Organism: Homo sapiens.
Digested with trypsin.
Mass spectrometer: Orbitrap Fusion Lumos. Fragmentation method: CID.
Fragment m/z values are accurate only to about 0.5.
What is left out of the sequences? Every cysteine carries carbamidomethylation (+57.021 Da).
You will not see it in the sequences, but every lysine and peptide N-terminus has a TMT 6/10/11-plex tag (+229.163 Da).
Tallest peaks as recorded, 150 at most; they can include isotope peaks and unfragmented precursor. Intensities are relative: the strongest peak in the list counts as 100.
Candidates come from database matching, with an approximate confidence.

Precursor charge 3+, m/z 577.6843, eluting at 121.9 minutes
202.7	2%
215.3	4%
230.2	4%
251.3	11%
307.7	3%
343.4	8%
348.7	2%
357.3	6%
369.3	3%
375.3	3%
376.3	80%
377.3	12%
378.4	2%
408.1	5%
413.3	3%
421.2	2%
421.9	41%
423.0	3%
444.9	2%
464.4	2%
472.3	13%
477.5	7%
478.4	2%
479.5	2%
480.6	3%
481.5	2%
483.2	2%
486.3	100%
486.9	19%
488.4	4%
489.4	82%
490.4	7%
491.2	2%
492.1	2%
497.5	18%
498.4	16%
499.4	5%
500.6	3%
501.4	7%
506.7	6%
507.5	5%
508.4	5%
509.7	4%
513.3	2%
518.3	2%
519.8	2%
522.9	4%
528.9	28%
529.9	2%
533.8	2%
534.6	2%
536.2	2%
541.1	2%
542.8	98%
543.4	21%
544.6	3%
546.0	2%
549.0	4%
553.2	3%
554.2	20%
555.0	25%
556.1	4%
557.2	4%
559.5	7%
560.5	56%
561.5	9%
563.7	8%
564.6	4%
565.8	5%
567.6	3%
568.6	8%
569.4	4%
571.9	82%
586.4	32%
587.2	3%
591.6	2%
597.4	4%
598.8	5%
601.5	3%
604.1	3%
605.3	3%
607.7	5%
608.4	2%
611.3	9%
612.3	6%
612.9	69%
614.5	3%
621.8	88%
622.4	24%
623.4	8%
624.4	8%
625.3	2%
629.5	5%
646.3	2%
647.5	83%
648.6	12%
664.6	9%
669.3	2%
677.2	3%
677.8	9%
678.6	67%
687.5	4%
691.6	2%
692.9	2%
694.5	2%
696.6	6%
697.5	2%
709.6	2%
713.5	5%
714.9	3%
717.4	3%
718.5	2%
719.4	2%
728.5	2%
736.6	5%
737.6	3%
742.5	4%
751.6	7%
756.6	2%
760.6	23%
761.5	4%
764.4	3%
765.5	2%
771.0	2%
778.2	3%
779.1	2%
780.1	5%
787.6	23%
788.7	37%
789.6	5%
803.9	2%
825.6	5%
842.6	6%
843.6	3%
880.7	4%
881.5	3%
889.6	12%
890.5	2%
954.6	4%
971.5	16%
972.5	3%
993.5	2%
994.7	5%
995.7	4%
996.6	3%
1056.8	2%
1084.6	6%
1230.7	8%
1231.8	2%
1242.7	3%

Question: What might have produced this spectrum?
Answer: RDIVEELSALK
Confidence: 99%

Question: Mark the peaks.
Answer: y1 = 376.3; y2 = 489.4; y3 = 560.5; y4 = 647.5; y5 = 760.6; y6 = 889.6; y9 = 1230.7; b2 = 501.4; b2 2+ = 251.3; b3 = 614.5; b4 = 713.5; b5 = 842.6; b5 2+ = 421.9; b6 = 971.5; b6 2+ = 486.3; b7 = 1084.6; b7 2+ = 542.8; b9 = 1242.7; b9 2+ = 621.8; b10 2+ = 678.6; y2-NH3 = 472.3; y4-H2O = 629.5; y10-H2O 2+ = 664.6; b3-NH3 = 597.4; b9-H2O 2+ = 612.9; a3 or b8 2+ = 586.4; precursor-H2O 3+ = 571.9; y1 isotope = 377.3; y2 isotope = 490.4; y3 isotope = 561.5; y4 isotope = 648.6; y5 isotope = 761.5; b5 isotope = 843.6; y6 isotope = 890.5; b6 isotope = 972.5; y9 isotope = 1231.8